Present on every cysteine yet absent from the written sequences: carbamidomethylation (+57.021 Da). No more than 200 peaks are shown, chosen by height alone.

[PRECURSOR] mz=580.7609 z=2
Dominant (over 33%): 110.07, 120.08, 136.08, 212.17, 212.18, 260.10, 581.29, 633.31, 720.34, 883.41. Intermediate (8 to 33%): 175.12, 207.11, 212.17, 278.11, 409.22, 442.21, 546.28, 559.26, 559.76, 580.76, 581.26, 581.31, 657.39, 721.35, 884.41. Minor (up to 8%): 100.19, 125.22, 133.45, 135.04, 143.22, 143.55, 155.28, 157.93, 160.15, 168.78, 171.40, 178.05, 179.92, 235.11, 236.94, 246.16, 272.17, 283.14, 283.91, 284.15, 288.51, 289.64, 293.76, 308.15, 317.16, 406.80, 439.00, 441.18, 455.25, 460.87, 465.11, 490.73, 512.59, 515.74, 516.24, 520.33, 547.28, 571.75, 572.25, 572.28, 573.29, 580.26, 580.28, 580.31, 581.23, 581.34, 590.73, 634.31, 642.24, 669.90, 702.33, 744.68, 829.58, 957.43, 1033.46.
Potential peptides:
* [Carbamyl]-SFYSSHYAR | 0.99
Modified residues: carbamylation on the N-terminus | Mass error: +2.2 ppm | Explained intensity: 64% | Cleavages seen: 8 of 8 | Taxon: Homo sapiens | Precursor neutral mass: 1159.507 Da
Peak identities: y6+ = 720.34 | imm(F) = 120.08 | y7+ = 883.41 | b2-H2O+ = 260.10 | y5+ = 633.31 | imm(Y) = 136.08 | imm(H) = 110.07 | y7+ M+1 = 884.41 | precursor++ M+1 = 581.26 | y6+ M+1 = 721.35 | precursor++ = 580.76 | y7++ = 442.21 | y4+ = 546.28 | int. YA-CO = 207.11 | y3+ = 409.22 | y1+ = 175.12 | b2+ = 278.11 | y8++ = 515.74 | y2+ = 246.16 | y8++ M+1 = 516.24 | int. YA = 235.11 | b3+ = 441.18 | y5-H2O++ = 308.15 | y6-H2O+ = 702.33 | y5++ = 317.16 | y5+ M+1 = 634.31 | precursor-NH3++ = 572.25 | precursor-H2O++ = 571.75 | y4+ M+1 = 547.28

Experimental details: This sample is of Homo sapiens origin. Experimental condition: strain: U2OS; material: cells; extract: SUMO-modified peptides enriched; method: Q Exactive HF, fractionated; fraction: fraction 3. Cleaved with trypsin. Fragment ions were generated by HCD.